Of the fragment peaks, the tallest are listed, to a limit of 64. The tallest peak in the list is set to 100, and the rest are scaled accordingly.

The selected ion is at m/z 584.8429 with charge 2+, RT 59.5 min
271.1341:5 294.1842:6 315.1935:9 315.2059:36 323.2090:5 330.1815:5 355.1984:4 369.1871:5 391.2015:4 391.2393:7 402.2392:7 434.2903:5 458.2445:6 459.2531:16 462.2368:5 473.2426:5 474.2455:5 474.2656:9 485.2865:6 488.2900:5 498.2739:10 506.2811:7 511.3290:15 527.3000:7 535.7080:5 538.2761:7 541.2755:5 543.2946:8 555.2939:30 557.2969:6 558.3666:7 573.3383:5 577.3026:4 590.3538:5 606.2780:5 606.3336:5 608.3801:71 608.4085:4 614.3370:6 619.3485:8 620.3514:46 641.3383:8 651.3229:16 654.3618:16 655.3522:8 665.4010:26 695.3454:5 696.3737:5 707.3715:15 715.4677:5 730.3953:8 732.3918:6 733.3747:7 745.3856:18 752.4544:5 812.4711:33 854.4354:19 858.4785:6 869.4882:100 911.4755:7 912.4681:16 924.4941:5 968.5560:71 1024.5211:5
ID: SLVGFGPPVPAK (very strong)
Mods: none | Elemental formula: C56H89N13O14 | Monoisotopic mass: 1167.6652 Da | Bonds covered: 7 of 11 | Species: Homo sapiens | Neutral mass: 1167.671 Da | Order not fixed by the main ion series: S1-L2, P8-V9, P10-K12
Annotation: 294.1842 = internal-PPV, 315.2059 = y3, 391.2393 = internal-PPVP, 511.3290 = y5, 543.2946 = b6-18, 608.3801 = y6, 665.4010 = y7, 812.4711 = y8, 869.4882 = y9, 968.5560 = y10

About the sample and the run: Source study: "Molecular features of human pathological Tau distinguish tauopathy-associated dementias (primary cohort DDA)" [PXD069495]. The sample analysed here came from Homo sapiens. enzyme=trypsin. Tandem mass spectra were obtained on timsTOF Pro.